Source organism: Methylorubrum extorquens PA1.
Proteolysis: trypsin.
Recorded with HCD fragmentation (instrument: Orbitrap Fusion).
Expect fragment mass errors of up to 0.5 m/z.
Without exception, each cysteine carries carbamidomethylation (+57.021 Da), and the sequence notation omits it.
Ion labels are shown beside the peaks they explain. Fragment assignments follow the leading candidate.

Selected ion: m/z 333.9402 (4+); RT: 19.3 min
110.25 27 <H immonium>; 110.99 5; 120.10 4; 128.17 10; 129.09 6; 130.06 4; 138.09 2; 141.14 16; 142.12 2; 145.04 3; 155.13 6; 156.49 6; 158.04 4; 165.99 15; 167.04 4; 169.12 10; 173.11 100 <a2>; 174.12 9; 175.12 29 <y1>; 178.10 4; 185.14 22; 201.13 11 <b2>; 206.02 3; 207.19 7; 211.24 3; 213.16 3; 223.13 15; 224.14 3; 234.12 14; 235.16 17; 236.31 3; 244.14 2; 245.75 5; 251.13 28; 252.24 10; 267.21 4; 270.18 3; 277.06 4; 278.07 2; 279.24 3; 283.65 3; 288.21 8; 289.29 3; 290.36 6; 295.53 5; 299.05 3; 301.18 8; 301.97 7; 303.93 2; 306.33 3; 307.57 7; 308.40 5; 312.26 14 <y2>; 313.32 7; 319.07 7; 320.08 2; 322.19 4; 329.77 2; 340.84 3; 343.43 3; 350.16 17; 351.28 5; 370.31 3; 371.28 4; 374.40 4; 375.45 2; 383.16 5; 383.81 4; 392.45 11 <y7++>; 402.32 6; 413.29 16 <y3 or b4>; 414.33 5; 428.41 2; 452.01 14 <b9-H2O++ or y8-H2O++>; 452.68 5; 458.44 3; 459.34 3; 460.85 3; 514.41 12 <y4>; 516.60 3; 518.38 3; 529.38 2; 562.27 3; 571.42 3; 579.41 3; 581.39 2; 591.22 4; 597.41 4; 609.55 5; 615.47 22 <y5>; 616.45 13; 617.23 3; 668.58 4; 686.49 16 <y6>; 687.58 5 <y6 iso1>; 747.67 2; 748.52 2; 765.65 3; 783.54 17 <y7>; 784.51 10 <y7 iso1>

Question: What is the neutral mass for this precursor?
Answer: (m/z − 1.00728) × 4 = 1331.732 Da.

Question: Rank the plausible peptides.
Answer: SLVIHPATTTHR [0.99]

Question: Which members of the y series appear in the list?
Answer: y1, y2, y4, y5, y6 and y7.